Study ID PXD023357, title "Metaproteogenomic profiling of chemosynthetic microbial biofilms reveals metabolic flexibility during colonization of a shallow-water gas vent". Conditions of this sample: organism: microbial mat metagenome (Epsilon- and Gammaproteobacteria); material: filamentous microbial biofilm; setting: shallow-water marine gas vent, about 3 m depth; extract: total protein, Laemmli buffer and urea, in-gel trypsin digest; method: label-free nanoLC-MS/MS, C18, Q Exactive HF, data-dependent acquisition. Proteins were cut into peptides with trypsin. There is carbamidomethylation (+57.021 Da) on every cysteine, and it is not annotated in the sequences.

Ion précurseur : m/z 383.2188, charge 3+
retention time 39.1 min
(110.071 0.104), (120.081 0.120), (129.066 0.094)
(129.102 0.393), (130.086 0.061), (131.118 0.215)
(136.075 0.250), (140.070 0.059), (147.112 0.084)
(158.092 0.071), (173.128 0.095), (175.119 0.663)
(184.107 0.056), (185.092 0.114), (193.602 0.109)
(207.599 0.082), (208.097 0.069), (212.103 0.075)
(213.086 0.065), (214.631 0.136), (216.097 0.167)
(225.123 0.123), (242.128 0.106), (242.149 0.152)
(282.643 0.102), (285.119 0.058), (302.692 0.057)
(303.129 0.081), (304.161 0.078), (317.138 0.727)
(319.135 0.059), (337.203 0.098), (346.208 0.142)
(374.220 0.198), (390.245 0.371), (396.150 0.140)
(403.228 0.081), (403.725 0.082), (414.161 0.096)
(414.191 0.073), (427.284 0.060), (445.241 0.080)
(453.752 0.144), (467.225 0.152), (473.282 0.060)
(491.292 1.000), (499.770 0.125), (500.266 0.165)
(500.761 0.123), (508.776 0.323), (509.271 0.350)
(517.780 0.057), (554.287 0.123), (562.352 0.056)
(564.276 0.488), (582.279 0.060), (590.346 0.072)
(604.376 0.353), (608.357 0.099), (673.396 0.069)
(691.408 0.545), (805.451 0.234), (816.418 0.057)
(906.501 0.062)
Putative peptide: IQTNSLTSKR (high)
PTMs: none
Theoretical neutral mass: 1146.6357 Da
Share of listed intensity explained: 50%
Backbone bonds with an ion: 8 of 9
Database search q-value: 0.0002
Neutral mass: 1146.635 Da
Stretches of unproven order: S8-K9
Interpreted peaks: y1-NH3 (158.092) | y1 (175.119) | internal TN (216.097) | b2-NH3 (225.123) | b2 (242.149) | internal TNS-H2O (285.119) | y5 2+ (302.692) | internal TNS (303.129) | y6-H2O 2+ (337.203) | y6 2+ (346.208) | y3 (390.245) | y7 2+ (403.228) | y8-NH3 2+ (445.241) | y8 2+ (453.752) | y4-H2O (473.282) | y4 (491.292) | y9-H2O 2+ (508.776) | y9-NH3 2+ (509.271) | y9 2+ (517.780) | y5 (604.376) | y6-H2O (673.396) | y6 (691.408) | y7 (805.451) | y8 (906.501)